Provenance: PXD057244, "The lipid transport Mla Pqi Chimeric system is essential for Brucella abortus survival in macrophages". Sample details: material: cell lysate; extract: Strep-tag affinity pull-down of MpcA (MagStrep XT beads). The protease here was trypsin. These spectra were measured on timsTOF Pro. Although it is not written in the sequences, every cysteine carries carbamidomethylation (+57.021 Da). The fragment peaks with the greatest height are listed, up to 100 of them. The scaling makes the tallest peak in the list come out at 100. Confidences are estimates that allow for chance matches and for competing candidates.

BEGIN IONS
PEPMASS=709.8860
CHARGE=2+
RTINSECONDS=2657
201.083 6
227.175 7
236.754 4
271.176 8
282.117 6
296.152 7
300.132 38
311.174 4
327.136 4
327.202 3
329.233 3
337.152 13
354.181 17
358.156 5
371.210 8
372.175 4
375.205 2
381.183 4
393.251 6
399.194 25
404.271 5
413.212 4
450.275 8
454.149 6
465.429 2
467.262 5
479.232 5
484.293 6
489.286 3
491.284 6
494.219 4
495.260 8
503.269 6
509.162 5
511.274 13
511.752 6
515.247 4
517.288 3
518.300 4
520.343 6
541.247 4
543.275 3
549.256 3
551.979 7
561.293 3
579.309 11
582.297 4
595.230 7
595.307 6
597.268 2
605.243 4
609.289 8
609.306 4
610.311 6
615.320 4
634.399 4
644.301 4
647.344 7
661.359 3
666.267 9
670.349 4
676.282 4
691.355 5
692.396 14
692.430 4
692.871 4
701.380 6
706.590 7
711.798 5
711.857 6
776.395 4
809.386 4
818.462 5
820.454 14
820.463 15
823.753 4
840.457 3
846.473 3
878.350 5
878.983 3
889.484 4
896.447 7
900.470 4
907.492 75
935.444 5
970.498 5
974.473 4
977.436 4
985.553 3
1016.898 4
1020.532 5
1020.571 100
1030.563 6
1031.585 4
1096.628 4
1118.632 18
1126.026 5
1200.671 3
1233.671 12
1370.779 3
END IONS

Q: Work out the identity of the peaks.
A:
m/z 282.12: b3-H2O
m/z 300.13: b3
m/z 327.20: internal NVL
m/z 381.18: b4-H2O
m/z 393.25: y3
m/z 399.19: b4
m/z 450.28: y4
m/z 495.26: b5-NH3
m/z 561.29: y5-H2O
m/z 579.31: y5
m/z 582.30: b6-NH3
m/z 692.40: y6
m/z 701.38: parent-NH3^2+
m/z 820.45: y7
m/z 840.46: b8
m/z 889.48: y8-H2O
m/z 907.49: y8
m/z 1020.57: y9
m/z 1233.67: y11

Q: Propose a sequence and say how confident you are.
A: ANNVLSQLEGFVK
Reliability: confident

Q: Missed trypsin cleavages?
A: Count: 0.

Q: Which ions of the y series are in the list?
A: y3, y4, y5, y6, y7, y8, y9 and y11.

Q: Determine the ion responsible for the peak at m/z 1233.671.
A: The annotation at m/z 1233.671 is y11, which stands for the last 11 residues (NVLSQLEGFVK), charge 1+.